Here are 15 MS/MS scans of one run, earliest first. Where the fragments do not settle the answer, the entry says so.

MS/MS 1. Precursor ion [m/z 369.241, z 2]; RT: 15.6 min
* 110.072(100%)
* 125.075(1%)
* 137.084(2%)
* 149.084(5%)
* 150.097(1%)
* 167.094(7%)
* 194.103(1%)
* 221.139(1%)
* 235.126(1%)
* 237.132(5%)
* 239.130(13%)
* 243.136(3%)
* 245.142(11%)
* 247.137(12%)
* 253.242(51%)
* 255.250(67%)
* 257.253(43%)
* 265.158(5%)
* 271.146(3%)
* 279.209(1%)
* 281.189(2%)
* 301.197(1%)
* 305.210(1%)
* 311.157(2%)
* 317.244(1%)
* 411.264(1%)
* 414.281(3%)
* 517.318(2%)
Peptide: not identified
Observed mass: 736.467 Da

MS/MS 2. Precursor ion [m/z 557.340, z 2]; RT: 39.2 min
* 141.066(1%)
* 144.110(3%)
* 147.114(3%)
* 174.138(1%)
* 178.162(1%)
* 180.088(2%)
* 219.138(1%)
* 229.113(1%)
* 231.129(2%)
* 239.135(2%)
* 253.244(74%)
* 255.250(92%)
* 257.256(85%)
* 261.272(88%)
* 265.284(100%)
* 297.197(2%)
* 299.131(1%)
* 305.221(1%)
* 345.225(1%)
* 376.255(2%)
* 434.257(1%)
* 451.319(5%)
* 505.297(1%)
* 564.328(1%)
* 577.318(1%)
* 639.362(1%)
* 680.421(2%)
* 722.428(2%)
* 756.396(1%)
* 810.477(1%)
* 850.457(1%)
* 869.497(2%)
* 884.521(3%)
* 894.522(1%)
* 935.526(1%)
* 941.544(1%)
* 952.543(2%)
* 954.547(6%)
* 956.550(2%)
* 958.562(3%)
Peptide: no confident match
Observed mass: 1112.665 Da

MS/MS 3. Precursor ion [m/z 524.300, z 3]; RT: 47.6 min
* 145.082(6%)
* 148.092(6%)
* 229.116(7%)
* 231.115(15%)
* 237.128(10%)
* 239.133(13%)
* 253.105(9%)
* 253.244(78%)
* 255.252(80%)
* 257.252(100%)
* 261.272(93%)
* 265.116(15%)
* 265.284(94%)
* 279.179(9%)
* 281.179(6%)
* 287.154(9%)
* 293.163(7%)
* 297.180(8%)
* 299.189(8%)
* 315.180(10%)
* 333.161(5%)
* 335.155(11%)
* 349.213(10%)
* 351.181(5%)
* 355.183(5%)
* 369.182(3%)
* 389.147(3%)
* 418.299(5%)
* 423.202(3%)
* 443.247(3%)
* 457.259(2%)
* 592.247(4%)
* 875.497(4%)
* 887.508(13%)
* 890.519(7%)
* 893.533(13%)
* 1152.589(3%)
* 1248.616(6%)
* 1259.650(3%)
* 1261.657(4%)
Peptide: [TMTpro]-LK[TMTpro]EQEC[Carbamidomethyl]R
Conf.: 0.40
Alternatives: other [0.60]
Observed mass: 1569.878 Da
Fragment matches:
335.155 y2
592.247 y4
418.299 b1

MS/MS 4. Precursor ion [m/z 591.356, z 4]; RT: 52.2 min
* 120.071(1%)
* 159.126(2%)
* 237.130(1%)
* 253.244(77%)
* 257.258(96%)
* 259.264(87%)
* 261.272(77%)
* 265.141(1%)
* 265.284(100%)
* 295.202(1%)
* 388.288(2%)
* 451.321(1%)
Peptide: no peptide assigned
Observed mass: 2361.395 Da

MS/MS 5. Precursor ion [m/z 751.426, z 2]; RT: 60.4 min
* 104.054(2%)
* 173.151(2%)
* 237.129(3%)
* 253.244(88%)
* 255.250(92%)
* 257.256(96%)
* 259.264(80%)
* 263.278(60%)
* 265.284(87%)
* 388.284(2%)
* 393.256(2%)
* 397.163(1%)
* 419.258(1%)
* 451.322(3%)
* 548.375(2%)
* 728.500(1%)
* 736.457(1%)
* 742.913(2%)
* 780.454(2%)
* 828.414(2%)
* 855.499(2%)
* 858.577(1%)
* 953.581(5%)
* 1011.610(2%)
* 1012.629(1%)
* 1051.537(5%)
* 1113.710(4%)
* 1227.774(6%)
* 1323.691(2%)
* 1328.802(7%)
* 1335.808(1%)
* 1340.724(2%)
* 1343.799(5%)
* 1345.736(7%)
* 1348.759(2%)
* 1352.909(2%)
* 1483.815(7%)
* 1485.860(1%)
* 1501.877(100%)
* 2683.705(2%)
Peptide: [Acetyl]-MTNTEK[TMTpro]K[TMTpro]
Conf.: 0.75
Alternatives: other [0.25]
Observed mass: 1500.837 Da
Fragment matches:
451.322 y1
1113.710 y4
1227.774 y5
1328.802 y6
1051.537 b6
742.913 precursor-NH3 2+
104.054 immonium M

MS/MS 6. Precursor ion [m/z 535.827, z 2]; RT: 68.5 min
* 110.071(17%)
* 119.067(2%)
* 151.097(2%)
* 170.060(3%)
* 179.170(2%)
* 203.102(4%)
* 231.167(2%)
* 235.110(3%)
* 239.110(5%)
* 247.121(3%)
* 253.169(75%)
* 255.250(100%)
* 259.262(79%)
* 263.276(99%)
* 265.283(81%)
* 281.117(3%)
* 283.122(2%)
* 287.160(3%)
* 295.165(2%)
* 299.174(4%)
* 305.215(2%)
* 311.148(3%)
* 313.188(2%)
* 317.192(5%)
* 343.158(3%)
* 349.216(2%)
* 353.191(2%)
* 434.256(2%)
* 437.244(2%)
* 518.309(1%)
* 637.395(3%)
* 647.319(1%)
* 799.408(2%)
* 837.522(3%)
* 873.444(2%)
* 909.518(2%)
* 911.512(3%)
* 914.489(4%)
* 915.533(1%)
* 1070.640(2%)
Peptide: unknown
Observed mass: 1069.639 Da

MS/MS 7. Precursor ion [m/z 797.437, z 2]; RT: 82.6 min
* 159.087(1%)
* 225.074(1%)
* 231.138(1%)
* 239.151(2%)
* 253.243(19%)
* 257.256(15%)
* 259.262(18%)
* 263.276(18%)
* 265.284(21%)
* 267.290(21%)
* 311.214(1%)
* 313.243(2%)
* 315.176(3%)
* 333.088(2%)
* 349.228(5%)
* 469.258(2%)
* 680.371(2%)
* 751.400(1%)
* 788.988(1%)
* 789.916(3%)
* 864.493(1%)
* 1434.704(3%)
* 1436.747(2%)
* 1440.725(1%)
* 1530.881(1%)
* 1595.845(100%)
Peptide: none found
Observed mass: 1592.859 Da

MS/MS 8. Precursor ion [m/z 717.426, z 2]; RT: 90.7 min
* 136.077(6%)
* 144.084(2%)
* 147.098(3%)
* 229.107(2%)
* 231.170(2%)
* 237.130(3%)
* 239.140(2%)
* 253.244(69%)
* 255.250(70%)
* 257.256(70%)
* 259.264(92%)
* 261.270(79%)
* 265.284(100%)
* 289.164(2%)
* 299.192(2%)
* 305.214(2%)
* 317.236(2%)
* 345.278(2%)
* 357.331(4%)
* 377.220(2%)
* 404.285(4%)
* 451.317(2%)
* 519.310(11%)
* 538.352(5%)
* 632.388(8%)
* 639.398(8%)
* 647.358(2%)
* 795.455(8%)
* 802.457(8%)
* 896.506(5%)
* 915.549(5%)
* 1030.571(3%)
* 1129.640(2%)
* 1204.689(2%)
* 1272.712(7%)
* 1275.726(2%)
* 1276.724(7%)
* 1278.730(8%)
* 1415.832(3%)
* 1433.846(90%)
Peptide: [TMTpro]-DVIYSTK[TMTpro]
Conf.: 0.30
Alternatives: [TMTpro]-VDIYSTK[TMTpro] [0.15]; [TMTpro]-DVIYTSK[TMTpro] [0.10]; other [0.45]
Observed mass: 1432.837 Da
Fragment matches for the first candidate:
451.317 y1
639.398 y3
802.457 y4
915.549 y5
519.310 b2
632.388 b3
795.455 b4
1433.846 precursor
136.077 immonium Y
305.214 whole tag

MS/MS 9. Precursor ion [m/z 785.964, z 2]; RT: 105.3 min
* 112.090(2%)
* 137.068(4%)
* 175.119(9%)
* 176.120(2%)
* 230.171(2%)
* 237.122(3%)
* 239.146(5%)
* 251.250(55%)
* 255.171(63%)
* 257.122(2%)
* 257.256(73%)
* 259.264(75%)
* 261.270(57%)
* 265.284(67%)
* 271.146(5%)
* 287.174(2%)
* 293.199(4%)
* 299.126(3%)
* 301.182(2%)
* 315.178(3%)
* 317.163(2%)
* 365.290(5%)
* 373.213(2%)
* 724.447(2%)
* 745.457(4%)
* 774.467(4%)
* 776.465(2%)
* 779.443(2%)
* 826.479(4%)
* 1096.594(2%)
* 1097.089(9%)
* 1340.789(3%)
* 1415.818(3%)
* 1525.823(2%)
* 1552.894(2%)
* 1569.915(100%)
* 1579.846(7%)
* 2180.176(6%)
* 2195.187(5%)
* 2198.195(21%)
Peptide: [TMTpro]-ALQQPLEQLAR
Conf.: 0.25
Alternatives: [TMTpro]-YFASPTLRRR [0.05]; other [0.70]
Observed mass: 1569.913 Da
Fragment matches for the first candidate:
175.119 y1
826.479 y7
745.457 b4
176.120 y1 iso1

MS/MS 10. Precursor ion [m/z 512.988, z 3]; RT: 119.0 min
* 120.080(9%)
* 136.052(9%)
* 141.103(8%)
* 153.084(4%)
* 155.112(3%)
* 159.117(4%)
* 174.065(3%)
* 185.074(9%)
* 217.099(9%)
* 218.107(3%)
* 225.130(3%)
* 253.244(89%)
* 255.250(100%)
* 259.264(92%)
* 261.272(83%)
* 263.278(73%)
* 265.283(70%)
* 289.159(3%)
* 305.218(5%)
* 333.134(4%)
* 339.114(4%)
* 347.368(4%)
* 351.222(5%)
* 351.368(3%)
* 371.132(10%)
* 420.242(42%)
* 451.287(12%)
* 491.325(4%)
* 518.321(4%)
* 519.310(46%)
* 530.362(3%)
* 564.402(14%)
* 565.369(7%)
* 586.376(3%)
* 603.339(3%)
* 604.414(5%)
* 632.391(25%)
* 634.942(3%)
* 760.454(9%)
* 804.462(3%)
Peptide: [TMTpro]-DVLQNVLK[TMTpro]
Conf.: 0.65
Alternatives: other [0.35]
Observed mass: 1535.942 Da
Fragment matches:
564.402 y2
420.242 b1
519.310 b2
632.391 b3
760.454 b4

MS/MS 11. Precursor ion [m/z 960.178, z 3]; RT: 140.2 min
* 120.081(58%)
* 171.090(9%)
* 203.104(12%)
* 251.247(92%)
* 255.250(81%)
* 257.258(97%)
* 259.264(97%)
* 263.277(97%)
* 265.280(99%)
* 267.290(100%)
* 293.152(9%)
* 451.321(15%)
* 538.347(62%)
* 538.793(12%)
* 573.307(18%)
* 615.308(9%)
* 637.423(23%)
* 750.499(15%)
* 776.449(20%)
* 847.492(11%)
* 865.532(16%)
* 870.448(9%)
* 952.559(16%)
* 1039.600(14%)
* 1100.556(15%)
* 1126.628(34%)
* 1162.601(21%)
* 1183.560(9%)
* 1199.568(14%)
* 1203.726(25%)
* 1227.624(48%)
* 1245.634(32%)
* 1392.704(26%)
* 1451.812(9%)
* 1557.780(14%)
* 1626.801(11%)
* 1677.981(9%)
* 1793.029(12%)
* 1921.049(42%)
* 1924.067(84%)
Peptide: not identified
Observed mass: 2877.512 Da

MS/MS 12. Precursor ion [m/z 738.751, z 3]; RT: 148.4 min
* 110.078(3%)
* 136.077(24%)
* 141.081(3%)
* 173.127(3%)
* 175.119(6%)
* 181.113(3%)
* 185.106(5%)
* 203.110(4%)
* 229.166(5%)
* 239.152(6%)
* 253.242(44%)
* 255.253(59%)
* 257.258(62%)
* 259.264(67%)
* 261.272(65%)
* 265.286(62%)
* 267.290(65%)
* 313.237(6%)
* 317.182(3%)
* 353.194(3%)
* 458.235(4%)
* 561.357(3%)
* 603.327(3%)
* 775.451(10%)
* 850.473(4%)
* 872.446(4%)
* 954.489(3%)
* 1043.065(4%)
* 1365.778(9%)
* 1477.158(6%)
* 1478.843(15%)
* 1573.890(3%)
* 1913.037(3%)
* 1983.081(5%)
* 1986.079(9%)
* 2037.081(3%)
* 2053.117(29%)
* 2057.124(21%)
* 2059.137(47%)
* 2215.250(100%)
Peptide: no reliable match
Observed mass: 2213.231 Da

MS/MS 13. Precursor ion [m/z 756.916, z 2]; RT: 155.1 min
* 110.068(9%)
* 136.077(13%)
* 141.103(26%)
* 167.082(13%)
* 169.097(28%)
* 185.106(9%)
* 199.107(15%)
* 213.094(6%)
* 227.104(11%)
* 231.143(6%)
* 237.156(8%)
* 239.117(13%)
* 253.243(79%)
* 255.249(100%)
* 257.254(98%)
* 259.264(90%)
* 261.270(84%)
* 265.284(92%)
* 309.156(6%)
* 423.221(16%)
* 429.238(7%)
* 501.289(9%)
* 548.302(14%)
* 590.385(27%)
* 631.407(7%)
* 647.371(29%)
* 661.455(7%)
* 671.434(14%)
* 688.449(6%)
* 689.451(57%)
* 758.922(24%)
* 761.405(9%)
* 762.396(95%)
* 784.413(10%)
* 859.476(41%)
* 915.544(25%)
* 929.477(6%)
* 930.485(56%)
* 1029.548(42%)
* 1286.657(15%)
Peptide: not identified
Observed mass: 1511.817 Da

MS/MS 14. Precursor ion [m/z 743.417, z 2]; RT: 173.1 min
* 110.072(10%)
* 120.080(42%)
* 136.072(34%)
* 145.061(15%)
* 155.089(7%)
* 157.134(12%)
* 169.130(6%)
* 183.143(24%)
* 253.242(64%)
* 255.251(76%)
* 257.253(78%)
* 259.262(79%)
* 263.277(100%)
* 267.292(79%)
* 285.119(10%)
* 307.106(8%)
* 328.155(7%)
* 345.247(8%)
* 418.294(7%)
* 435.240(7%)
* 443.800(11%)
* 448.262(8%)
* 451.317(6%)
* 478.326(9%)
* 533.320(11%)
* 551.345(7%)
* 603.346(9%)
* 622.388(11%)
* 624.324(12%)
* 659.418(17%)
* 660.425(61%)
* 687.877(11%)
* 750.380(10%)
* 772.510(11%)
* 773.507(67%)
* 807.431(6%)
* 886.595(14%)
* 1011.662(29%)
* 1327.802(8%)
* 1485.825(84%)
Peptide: no peptide assigned
Observed mass: 1484.819 Da

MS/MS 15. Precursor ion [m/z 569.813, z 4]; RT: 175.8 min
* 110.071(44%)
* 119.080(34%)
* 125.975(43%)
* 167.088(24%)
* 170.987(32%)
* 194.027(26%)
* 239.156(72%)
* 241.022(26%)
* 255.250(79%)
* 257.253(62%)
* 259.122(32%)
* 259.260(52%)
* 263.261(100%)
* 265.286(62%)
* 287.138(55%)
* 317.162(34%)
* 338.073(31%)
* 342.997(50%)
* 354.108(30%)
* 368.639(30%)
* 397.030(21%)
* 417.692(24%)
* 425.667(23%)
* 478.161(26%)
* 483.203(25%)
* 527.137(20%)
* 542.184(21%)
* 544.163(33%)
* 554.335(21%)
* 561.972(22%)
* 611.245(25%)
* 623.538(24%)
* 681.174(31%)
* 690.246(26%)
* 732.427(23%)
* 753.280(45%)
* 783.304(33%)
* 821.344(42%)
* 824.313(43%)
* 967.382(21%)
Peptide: no confident match
Observed mass: 2275.223 Da

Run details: Sample: Cricetulus griseus. Recorded for this sample: run type: fraction series; strain: CHO-K1 GS; material: cells; extract: tryptic peptides, high pH reversed-phase fraction; fraction: fraction 3. Digestion was done with trypsin. The experiment used timsTOF Pro as its mass spectrometer.